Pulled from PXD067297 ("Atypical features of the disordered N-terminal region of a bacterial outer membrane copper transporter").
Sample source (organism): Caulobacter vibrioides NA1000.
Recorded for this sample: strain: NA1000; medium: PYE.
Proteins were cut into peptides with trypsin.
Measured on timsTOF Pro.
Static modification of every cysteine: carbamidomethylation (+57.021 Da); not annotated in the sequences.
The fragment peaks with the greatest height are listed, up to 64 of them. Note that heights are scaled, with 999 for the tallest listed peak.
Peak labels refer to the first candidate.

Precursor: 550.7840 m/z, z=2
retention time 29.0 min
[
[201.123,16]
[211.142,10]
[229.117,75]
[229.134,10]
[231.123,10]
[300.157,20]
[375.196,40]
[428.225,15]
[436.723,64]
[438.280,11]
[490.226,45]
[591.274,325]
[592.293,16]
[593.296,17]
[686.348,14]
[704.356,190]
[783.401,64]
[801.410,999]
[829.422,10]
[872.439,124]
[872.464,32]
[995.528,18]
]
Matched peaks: {"375.20": "y3", "490.23": "y4", "591.27": "y5", "704.36": "y6", "801.41": "y7", "872.44": "y8", "436.72": "y8^2", "229.12": "b2", "300.16": "b3", "686.35": "y6-H2O", "783.40": "y7-H2O", "201.12": "a2", "211.14": "internal-PL"}
Putative peptide: DLAPLTDAER
Chance of being right: 0.99
Elemental formula: C46H77N13O18 | Theoretical neutral mass: 1099.5510 Da | Error: +2.3 ppm | Matched intensity: 93% | Bonds covered: 6 of 9 | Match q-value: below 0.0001 | Protein match: Cysteine desulfurase subunit SufE (sufE, A0A0H3C7C1) | Location: 35-44 | Order not shown by the fragments: D1-L2, A8-R10